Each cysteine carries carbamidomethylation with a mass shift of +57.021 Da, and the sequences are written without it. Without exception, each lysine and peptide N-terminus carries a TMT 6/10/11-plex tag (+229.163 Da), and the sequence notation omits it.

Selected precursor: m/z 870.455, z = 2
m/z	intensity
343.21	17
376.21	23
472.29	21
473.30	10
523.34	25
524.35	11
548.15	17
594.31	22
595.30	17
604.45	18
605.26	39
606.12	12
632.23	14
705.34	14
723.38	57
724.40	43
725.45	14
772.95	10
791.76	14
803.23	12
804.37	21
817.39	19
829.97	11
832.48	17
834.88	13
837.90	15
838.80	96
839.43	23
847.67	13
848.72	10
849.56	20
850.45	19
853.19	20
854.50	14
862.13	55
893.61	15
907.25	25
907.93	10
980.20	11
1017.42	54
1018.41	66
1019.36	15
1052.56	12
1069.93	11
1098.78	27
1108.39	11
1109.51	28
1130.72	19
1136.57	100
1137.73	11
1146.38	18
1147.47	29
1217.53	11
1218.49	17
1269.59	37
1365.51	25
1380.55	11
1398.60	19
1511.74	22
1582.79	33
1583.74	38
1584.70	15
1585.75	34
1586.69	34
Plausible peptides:
- LECGNVDEAFK: 99%
Monoisotopic mass: 1738.8966 Da
Backbone bonds with an ion: 8 of 10
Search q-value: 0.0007
Protein: Aldehyde oxidase 1 (Aox1, O54754)
Order not fixed by the main ion series: G4-N5, V6-D7
Annotated peaks: y4 at 723.38; b7 at 1017.42; y2 at 523.34; y1 at 376.21; y3 at 594.31; b2 at 472.29; a3 at 604.45; b8 at 1146.38; b1 at 343.21; b3 at 632.23; y4-H2O at 705.34; b5 at 803.23; b9 at 1217.53; y10-NH3 at 1380.55; y2 iso1 at 524.35

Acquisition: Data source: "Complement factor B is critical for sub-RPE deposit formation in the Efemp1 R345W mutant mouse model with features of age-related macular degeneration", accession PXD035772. Taxon: Mus musculus. Enzyme used for proteolysis: trypsin. Spectra were recorded on Orbitrap Fusion Lumos using CID fragmentation. Fragment m/z values are accurate only to about 0.5.